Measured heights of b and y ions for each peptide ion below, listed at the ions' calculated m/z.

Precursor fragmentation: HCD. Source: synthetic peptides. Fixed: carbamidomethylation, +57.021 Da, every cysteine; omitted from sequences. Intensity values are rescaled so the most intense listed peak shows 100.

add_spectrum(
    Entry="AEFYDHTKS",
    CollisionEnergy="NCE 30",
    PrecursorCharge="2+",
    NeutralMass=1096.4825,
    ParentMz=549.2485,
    masses=[106.05, 201.09, 234.14, 335.19, 348.16, 375.67, 449.21, 472.25, 496.73, 513.73, 587.28, 750.34, 763.30, 864.35, 897.41, 1026.45],
    heights=[8, 100, 9, 12, 17, 4, 67, 21, 4, 11, 28, 46, 4, 4, 88, 5],
    ann=["y1", "b2", "y2", "y3", "b3", "y6^2+", "y7^2+", "y4", "b8^2+", "y8^2+", "y5", "y6", "b6", "b7", "y7", "y8"]
)

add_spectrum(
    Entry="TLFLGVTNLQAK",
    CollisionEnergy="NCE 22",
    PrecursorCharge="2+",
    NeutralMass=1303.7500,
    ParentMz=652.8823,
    masses=[147.11, 215.14, 218.15, 346.21, 362.21, 459.29, 472.28, 475.29, 532.31, 545.82, 573.34, 602.36, 631.38, 674.38, 732.43, 773.45, 830.47, 943.56, 959.56, 1087.61, 1090.63, 1158.65],
    heights=[4, 42, 7, 5, 60, 3, 3, 19, 7, 53, 9, 2, 11, 38, 3, 17, 100, 40, 3, 2, 39, 2],
    ann=["y1", "b2", "y2", "y3", "b3", "y4", "y9^2+", "b4", "b5", "y10^2+", "y5", "y11^2+", "b6", "y6", "b7", "y7", "y8", "y9", "b9", "b10", "y10", "b11"]
)

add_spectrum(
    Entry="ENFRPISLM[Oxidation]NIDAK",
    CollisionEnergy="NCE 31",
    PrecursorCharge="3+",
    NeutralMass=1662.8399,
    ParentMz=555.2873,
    masses=[147.11, 218.15, 244.09, 333.18, 354.17, 410.72, 446.26, 479.26, 547.26, 559.30, 560.30, 637.35, 707.34, 710.88, 757.40, 767.91, 820.42, 844.43, 907.46, 957.52],
    heights=[18, 74, 9, 38, 7, 13, 19, 4, 11, 4, 82, 24, 100, 56, 12, 22, 25, 29, 40, 13],
    ann=["y1", "y2", "b2", "y3", "y6^2+", "y7^2+", "y4", "b8^2+", "b4", "y10^2+", "y5", "y11^2+", "y6", "y12^2+", "b6", "y13^2+", "y7", "b7", "y8", "b8"]
)

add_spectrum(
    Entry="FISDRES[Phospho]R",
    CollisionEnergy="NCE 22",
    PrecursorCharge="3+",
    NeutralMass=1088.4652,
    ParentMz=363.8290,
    masses=[175.12, 261.16, 314.13, 342.12, 371.65, 415.16, 471.71, 829.32],
    heights=[7, 17, 3, 2, 2, 100, 33, 1],
    ann=["y1", "b2", "y4^2+", "y2", "y5^2+", "y6^2+", "y7^2+", "y6"]
)

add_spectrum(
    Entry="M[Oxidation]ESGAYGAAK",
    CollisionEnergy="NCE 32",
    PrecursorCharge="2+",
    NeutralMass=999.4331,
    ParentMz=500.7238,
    masses=[147.11, 218.15, 277.09, 289.19, 346.21, 364.12, 509.27, 580.31, 637.33, 724.36, 853.41],
    heights=[39, 26, 29, 6, 43, 6, 34, 6, 41, 100, 20],
    ann=["y1", "y2", "b2", "y3", "y4", "b3", "y5", "y6", "y7", "y8", "y9"]
)

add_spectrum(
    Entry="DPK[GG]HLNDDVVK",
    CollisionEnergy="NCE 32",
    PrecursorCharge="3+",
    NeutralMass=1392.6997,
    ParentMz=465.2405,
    masses=[147.11, 173.13, 213.09, 246.18, 345.25, 353.19, 401.72, 410.21, 467.72, 470.25, 525.24, 574.77, 575.30, 591.32, 592.28, 639.84, 689.35, 705.37, 802.43, 819.41, 934.44, 939.49, 1049.46, 1148.53],
    heights=[100, 3, 7, 41, 28, 3, 8, 11, 34, 42, 17, 4, 39, 28, 12, 28, 79, 5, 35, 3, 11, 47, 9, 7],
    ann=["y1", "y3^2+", "b2", "y2", "y3", "b5^2+", "y7^2+", "b6^2+", "b7^2+", "y8^2+", "b8^2+", "b9^2+", "y5", "y9^2+", "b4", "y10^2+", "y6", "b5", "y7", "b6", "b7", "y8", "b8", "b9"]
)

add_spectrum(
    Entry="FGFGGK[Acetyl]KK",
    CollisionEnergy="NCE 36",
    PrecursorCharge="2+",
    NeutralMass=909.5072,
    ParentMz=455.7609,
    masses=[147.11, 205.10, 251.67, 275.21, 280.18, 352.17, 353.72, 382.23, 445.31, 502.33, 559.36, 706.42, 763.45],
    heights=[8, 40, 2, 26, 17, 1, 28, 22, 8, 19, 100, 29, 63],
    ann=["y1", "b2", "y4^2+", "y2", "y5^2+", "b3", "y6^2+", "y7^2+", "y3", "y4", "y5", "y6", "y7"]
)

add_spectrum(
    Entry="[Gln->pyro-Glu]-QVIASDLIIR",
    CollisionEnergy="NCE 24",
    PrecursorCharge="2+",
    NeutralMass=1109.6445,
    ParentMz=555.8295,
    masses=[175.12, 211.11, 288.20, 324.19, 394.24, 395.23, 401.29, 450.78, 482.26, 514.37, 597.29, 629.40, 710.37, 716.43, 787.47, 823.46, 900.55],
    heights=[24, 2, 28, 80, 7, 39, 24, 31, 10, 15, 14, 44, 17, 100, 82, 9, 3],
    ann=["y1", "b2", "y2", "b3", "y7^2+", "b4", "y3", "y8^2+", "b5", "y4", "b6", "y5", "b7", "y6", "y7", "b8", "y8"]
)

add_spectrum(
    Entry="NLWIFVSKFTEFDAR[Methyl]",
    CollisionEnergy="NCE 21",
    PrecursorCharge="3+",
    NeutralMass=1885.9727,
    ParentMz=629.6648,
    masses=[228.13, 260.17, 375.20, 414.21, 494.78, 514.26, 522.27, 527.30, 557.78, 607.31, 618.84, 651.31, 674.37, 680.85, 737.39, 752.36, 830.43, 899.43, 1135.63],
    heights=[20, 5, 1, 21, 1, 3, 4, 7, 6, 8, 1, 5, 1, 40, 55, 3, 100, 4, 1],
    ann=["b2", "y2", "y3", "b3", "b8^2+", "y8^2+", "y4", "b4", "y9^2+", "y10^2+", "b10^2+", "y5", "b5", "y11^2+", "y12^2+", "y6", "y13^2+", "y7", "b9"]
)

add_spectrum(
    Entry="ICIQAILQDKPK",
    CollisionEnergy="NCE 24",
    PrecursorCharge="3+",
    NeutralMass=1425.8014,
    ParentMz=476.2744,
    masses=[147.11, 186.63, 244.17, 274.12, 308.18, 364.72, 372.26, 387.21, 421.26, 456.78, 487.29, 515.26, 520.81, 577.35, 586.30, 615.35, 657.37, 699.39, 728.43, 812.47, 841.51, 912.55, 1040.61],
    heights=[2, 1, 9, 34, 3, 18, 8, 4, 3, 5, 17, 7, 16, 85, 51, 40, 100, 20, 44, 1, 5, 11, 4],
    ann=["y1", "y3^2+", "y2", "b2", "y5^2+", "y6^2+", "y3", "b3", "y7^2+", "y8^2+", "y4", "b4", "y9^2+", "y10^2+", "b5", "y5", "y11^2+", "b6", "y6", "b7", "y7", "y8", "y9"]
)

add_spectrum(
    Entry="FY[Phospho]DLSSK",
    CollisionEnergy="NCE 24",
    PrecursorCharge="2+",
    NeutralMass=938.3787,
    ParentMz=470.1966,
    masses=[147.11, 234.14, 321.18, 391.11, 434.26, 506.13, 549.29, 619.22, 706.25, 792.32],
    heights=[23, 26, 38, 44, 28, 62, 81, 18, 6, 100],
    ann=["y1", "y2", "y3", "b2", "y4", "b3", "y5", "b4", "b5", "y6"]
)

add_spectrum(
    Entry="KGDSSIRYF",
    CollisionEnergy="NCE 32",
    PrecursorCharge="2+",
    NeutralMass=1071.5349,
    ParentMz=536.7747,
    masses=[166.09, 186.12, 301.15, 329.15, 372.70, 388.18, 454.24, 485.25, 588.30, 598.33, 685.37, 772.40, 887.43, 944.45],
    heights=[4, 4, 6, 3, 4, 1, 3, 5, 2, 5, 10, 38, 22, 100],
    ann=["y1", "b2", "b3", "y2", "b7^2+", "b4", "b8^2+", "y3", "b6", "y4", "y5", "y6", "y7", "y8"]
)

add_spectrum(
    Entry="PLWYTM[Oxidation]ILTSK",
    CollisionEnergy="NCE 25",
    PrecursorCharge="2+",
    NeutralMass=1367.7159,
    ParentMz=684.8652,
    masses=[147.11, 211.14, 234.14, 335.19, 397.22, 448.28, 560.29, 561.36, 579.80, 636.34, 661.33, 708.40, 808.37, 809.44, 921.45, 972.51, 1034.54, 1135.59, 1158.59, 1271.67],
    heights=[3, 56, 6, 15, 25, 6, 9, 4, 20, 5, 3, 7, 3, 27, 6, 49, 7, 4, 100, 13],
    ann=["y1", "b2", "y2", "y3", "b3", "y4", "b4", "y5", "y9^2+", "y10^2+", "b5", "y6", "b6", "y7", "b7", "y8", "b8", "b9", "y9", "y10"]
)